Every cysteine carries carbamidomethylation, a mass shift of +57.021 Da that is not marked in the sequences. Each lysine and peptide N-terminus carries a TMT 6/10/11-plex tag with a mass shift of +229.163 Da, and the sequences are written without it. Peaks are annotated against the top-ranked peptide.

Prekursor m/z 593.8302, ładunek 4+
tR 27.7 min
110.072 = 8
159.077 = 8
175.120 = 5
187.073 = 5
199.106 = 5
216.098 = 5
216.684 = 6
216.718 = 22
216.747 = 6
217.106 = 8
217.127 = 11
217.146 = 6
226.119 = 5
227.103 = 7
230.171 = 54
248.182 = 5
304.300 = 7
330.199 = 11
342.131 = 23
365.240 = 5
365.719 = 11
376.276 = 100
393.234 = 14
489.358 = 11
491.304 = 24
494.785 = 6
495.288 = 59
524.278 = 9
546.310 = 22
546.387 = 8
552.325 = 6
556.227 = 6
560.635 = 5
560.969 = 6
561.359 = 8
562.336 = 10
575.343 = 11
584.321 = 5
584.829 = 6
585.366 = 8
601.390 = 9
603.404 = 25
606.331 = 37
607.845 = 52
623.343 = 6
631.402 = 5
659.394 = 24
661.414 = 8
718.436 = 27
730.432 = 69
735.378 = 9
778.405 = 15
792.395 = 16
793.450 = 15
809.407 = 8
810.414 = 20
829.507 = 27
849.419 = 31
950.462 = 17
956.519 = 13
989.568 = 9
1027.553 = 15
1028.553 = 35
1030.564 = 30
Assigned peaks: 376.276: y1 +K, 489.358: y2 +L, 546.387: y3 +G, 603.404: y4 +G, 718.436: y5 +D, 989.568: b5, 495.288: b5^2+, 607.845: b7^2+ +PQ, 778.405: b10^2+ +PED, 342.131: internal-PED, 556.227: internal-PEDVD, 230.171: whole tag
Ranked matches:
* KEASDPQPEDVDGGLK (99%)
Elemental formula: C94[13C]12H173N22[15N]3O35 | Backbone bonds with an ion: 8 of 15 | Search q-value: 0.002 | Measured neutral mass: 2371.292 Da | Stretches of unproven order: K1-D5, P6-Q7, P8-D10

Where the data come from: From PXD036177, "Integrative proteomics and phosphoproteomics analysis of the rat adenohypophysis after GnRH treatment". The sample material stems from Rattus norvegicus. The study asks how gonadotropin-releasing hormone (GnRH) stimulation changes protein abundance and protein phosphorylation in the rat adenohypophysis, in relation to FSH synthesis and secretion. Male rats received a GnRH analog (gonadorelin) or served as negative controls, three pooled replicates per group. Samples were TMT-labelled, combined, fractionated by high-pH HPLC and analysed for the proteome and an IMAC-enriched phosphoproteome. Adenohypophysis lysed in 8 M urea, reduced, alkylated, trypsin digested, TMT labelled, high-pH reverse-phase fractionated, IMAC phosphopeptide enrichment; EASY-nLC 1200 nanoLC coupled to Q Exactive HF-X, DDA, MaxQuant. The sample: material: adenohypophysis; multiplexed conditions: negative control and GnRH (gonadorelin) treated. The digesting enzyme was trypsin. Frag. method: HCD.